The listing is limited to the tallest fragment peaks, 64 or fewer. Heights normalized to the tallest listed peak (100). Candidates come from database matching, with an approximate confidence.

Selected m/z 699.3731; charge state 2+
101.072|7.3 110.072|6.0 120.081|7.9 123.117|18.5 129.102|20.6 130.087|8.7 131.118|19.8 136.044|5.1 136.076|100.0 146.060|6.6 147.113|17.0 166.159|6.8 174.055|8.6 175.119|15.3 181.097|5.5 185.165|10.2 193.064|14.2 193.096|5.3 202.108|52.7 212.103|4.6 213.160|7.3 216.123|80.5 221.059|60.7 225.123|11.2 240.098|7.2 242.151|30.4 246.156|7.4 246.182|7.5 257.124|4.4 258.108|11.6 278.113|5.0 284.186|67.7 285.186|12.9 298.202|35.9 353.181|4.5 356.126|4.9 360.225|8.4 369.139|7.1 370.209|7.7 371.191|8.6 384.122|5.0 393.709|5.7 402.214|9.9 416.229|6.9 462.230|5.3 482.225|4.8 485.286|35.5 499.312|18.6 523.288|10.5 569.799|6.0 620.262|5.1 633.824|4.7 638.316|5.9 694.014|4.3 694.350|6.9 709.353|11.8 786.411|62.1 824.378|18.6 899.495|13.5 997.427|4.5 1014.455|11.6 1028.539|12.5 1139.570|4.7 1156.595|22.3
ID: LQQELPNLSEAR
Assignment confidence: 99%
Could also be: none close
Modified residues: none
Molecular formula: C59H100N18O21
Calculated monoisotopic mass: 1396.7310 Da
Precursor mass error: +0.4 ppm
Share of listed intensity explained: 23%
Backbone bonds with an ion: 7 of 11
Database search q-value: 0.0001
Source protein: Vanadium-dependent bromoperoxidase (vBPO, D8LTP5)
Residues the ladder does not order: L1-Q2, P6-L8, S9-E10
Fragment ions: {"imm(Q)": 101.07, "y1+": 175.12, "b2-NH3+": 225.12, "b2+": 242.15, "y2+": 246.16, "b3-NH3+": 353.18, "b3+": 370.21, "internal QEL": 371.19, "y7++": 393.71, "y4+": 462.23, "b4-NH3+": 482.23, "y10-H2O++": 569.80, "y11-H2O++": 633.82, "y7+": 786.41, "y8+": 899.50, "y9+": 1028.54, "y10-NH3+": 1139.57, "y10+": 1156.60}

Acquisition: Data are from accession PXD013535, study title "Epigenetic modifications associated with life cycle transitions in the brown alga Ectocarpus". The material is from Ectocarpus siliculosus. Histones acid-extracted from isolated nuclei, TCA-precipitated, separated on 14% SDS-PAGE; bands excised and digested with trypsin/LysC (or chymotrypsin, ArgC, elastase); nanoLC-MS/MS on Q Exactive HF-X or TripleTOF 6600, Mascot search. Digestion protease: trypsin. The mass spectrometer used was Q Exactive HF-X, with HCD as the fragmentation method.